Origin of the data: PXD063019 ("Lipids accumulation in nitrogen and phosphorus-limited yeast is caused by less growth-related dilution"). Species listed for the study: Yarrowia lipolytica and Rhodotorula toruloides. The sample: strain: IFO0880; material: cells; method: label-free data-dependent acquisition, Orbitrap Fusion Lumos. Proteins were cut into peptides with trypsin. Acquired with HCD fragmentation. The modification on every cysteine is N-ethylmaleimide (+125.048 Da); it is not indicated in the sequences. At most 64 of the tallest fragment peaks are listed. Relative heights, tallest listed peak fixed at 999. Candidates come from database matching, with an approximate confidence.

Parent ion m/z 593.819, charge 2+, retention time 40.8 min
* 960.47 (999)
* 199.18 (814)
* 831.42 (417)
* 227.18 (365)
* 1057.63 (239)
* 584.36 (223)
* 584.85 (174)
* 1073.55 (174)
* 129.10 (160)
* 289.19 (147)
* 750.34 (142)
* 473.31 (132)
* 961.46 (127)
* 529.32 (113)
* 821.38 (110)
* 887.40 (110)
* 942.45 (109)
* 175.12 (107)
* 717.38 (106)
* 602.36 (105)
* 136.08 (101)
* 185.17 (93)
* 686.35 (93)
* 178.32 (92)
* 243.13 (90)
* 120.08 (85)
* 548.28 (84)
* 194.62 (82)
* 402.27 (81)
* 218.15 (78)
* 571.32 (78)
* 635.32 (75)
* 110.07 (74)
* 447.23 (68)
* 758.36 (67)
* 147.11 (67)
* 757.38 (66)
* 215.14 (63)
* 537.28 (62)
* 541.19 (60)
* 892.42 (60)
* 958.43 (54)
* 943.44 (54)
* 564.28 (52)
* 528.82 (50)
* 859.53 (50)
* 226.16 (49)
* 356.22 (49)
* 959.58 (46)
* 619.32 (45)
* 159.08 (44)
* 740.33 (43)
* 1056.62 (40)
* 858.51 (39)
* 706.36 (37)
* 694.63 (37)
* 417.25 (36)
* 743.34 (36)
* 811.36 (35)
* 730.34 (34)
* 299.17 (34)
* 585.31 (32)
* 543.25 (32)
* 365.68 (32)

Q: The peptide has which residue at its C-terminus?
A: Lysine, written K.

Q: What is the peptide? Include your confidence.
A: LLENDEALAAK (confidence 0.99)

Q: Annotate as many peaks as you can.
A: 960.47 is y9 | 199.18 is a2 | 831.42 is y8 | 227.18 is b2 | 1073.55 is y10 | 129.10 is y1-H2O | 289.19 is y3 | 473.31 is y5 | 942.45 is y9-H2O | 717.38 is y7 | 602.36 is y6 | 243.13 is internal LE | 402.27 is y4 | 218.15 is y2 | 147.11 is y1 | 215.14 is internal LE-CO | 537.28 is y10++ | 943.44 is y9-NH3 | 356.22 is b3 | 585.31 is precursor-NH3++